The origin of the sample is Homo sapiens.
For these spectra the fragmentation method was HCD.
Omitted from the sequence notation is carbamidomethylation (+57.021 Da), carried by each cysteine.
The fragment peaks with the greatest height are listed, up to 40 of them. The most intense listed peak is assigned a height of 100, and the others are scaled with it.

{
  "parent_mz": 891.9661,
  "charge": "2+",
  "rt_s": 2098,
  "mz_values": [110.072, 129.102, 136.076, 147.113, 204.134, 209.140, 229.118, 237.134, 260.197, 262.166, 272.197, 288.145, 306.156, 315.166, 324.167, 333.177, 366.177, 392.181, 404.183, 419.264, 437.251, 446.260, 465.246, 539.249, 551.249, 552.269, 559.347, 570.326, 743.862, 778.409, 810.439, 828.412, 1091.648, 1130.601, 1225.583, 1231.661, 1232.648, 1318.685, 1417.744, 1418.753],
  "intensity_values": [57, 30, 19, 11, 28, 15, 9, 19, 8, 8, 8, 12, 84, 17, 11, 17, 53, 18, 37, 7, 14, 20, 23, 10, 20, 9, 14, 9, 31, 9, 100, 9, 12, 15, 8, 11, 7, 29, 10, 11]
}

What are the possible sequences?
1) [Acetyl]-VSHVSTGGGASLELLEGK, secure

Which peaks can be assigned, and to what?
147.113 y1, 204.134 y2, 333.177 y3, 446.260 y4, 559.347 y5, 1130.601 y12, 1231.661 y13, 1318.685 y14, 1417.744 y15, 229.118 b2, 366.177 b3, 465.246 b4, 129.102 y1-H2O, 315.166 y3-H2O, 437.251 a4, 306.156 internal-SHV-H2O, 324.167 internal-SHV, 110.072 imm. H, 1418.753 y15 isotope

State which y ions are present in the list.
y1, y2, y3, y4, y5, y12, y13, y14 and y15.

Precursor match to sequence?
Referenced to the computed m/z of 891.9652, the error is +1.0 ppm.

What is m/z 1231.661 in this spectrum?
m/z 1231.661 is labelled y13, which refers to the last 13 residues (TGGGASLELLEGK), charge 1+.